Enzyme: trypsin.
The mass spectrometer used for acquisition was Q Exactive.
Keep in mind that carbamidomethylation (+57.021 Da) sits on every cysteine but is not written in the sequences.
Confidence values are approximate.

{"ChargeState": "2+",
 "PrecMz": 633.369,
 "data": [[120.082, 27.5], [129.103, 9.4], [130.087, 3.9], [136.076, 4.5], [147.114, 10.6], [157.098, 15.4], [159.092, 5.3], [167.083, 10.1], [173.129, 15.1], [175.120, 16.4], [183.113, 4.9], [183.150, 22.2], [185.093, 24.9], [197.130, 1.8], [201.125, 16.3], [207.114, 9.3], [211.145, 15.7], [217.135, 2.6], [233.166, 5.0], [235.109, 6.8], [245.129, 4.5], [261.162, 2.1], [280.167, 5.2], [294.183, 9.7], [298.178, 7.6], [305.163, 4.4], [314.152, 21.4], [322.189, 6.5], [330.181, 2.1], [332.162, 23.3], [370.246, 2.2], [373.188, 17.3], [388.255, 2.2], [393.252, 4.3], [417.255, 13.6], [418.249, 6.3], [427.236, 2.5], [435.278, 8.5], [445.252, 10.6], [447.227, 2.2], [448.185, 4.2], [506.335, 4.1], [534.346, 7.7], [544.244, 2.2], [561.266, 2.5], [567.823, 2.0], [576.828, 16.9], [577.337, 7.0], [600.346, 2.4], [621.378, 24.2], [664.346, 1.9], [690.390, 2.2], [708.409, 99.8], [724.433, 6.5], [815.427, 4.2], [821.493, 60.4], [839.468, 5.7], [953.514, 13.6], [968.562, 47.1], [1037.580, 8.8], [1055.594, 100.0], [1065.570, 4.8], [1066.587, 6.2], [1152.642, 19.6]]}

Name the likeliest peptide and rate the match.
LPSFLSSVLFR
Certainty: 99%

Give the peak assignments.
mz,ion
175.120,y1
322.189,y2
435.278,y3
534.346,y4
621.378,y5
708.409,y6
821.493,y7
968.562,y8
1055.594,y9
1152.642,y10
576.828,y10++
211.145,b2
298.178,b3
445.252,b4
305.163,y2-NH3
418.249,y3-NH3
1037.580,y9-H2O
567.823,y10-H2O++
280.167,b3-H2O
427.236,b4-H2O
183.150,a2
417.255,a4
157.098,int PS-CO
167.083,int PS-H2O
173.129,int LS-CO
183.113,int LS-H2O
185.093,int PS
201.125,int LS
207.114,int SF-CO
233.166,int FL-CO
235.109,int SF
261.162,int FL
314.152,int PSF-H2O
332.162,int PSF
120.082,imm. F

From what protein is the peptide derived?
Serine/threonine protein phosphatase 2A regulatory subunit B''alpha (B''ALPHA, Q9XGR4), residues 177 to 187; the same sequence is also encoded elsewhere (other genes: 2).

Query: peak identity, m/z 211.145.
At m/z 211.145: b2, corresponding to the first 2 residues (LP), charge 1+.